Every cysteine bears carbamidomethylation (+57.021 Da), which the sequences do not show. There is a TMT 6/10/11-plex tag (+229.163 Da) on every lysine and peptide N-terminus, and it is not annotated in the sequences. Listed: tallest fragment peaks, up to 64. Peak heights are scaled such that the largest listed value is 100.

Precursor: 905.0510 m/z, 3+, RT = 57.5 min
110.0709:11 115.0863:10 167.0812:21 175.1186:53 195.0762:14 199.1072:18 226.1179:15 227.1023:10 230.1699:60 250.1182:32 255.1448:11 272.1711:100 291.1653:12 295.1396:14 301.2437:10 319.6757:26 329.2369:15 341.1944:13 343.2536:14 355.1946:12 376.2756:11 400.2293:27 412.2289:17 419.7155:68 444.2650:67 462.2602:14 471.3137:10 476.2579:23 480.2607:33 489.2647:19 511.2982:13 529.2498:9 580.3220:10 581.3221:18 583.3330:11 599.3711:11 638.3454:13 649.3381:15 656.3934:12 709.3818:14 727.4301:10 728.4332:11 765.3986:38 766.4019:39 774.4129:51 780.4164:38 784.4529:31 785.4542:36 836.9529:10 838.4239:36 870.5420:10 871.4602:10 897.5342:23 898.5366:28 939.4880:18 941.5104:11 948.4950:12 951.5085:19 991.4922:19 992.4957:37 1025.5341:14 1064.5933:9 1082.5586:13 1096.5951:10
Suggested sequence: VDHGAEIITQS[Phospho]PGRS[Phospho]S[Phospho]VAS[Phospho]PR
Probability correct: 0.55
Also possible: VDHGAEIIT[Phospho]QSPGRS[Phospho]S[Phospho]VAS[Phospho]PR (0.15); VDHGAEIIT[Phospho]QS[Phospho]PGRSS[Phospho]VAS[Phospho]PR (0.05); VDHGAEIIT[Phospho]QS[Phospho]PGRS[Phospho]SVAS[Phospho]PR (0.05)
The site of the modification is ambiguous.
Organism: Homo sapiens
What each peak is under the best match:
ion	m/z
immonium H	110.07
y1	175.12
intact tag	230.17
y2-NH3	255.14
y2	272.17
b3 2+	291.17
a1	301.24
b4 2+	319.68
b1	329.24
y3-H3PO4	341.19
b5 2+	355.19
y4-H3PO4	412.23
b6 2+	419.72
b2	444.27
b7 2+	476.26
y5-H3PO4	511.30
b3	581.32
b4	638.35
b5	709.38
b14-H3PO4 2+	836.95
b6	838.42
b7	951.51
b8	1064.59

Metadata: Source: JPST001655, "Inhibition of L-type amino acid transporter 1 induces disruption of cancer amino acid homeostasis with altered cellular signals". Origin (species): Homo sapiens. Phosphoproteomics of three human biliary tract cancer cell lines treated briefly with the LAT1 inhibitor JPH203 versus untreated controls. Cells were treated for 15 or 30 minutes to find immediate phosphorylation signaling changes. Sample conditions: material: biliary tract cancer cells; strain: KKU-100; time: 30 min; extract: Fe(III)-IMAC phosphopeptide enrichment. enzyme=trypsin. MS used: Q Exactive.